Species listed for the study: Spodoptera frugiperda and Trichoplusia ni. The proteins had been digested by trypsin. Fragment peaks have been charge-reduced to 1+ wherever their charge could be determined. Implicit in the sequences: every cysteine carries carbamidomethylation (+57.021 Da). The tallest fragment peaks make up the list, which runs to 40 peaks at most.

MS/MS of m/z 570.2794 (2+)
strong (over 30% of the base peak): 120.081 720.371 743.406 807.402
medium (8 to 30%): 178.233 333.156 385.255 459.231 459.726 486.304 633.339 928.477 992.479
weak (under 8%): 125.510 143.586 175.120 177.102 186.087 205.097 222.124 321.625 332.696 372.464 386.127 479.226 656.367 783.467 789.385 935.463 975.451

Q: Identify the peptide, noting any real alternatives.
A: FGQSSM(+15.99)TPLR (99%)

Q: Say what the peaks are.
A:
  807.402 y7
  120.081 imm. F
  743.406 y7-64
  720.371 y6
  385.255 y3
  992.479 y9
  459.231 y8-18(2+)
  486.304 y4
  333.156 b3
  633.339 y5
  459.726 y8-17(2+)
  205.097 b2
  935.463 y8
  175.120 y1
  975.451 y9-17
  789.385 y7-18
  177.102 a2
  186.087 internal-GQ